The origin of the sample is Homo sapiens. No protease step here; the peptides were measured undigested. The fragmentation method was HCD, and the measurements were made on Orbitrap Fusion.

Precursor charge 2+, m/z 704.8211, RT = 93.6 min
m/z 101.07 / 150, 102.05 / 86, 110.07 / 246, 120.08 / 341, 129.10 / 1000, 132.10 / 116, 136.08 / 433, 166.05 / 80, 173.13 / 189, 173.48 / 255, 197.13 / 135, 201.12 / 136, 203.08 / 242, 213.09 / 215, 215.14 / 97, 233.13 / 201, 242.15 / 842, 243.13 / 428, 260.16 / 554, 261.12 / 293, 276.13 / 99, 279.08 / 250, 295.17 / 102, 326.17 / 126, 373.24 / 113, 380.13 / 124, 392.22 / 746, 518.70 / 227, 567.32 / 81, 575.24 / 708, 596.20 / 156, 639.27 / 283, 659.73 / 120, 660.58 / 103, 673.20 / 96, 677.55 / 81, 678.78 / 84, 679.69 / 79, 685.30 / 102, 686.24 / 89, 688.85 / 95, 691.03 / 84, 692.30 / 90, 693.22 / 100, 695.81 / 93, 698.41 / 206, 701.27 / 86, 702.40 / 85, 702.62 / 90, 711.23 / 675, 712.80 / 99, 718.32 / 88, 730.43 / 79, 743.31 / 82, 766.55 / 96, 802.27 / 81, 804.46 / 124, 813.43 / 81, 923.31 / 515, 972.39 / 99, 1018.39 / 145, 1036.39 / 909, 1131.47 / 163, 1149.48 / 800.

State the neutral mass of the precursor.
It is 1407.628 Da, since (m/z − 1.00728) × 2 gives that value.

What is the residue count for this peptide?
It contains 12 residues.

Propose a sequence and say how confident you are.
M[+15.9949]MTDTDPDLLQL (prob. 0.85) or MM[+15.9949]TDTDPDLLQL (prob. 0.10)
Same sequence; the site is what is uncertain.

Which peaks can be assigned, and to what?
imm(Q) at 101.07; y1 at 132.10; y2-H2O at 242.15; y2-NH3 at 243.13; y2 at 260.16; b2 at 279.08; internal-PDL at 326.17; y3 at 373.24; b3 at 380.13; internal-PDLLQ at 567.32; b5 at 596.20; b6-H2O at 693.22; precursor-H2O++ at 695.81; y6 at 698.41; b6 at 711.23; y7 at 813.43; b8 at 923.31; b9-CH4SO at 972.39; b9-H2O at 1018.39; b9 at 1036.39; b10-H2O at 1131.47; b10 at 1149.48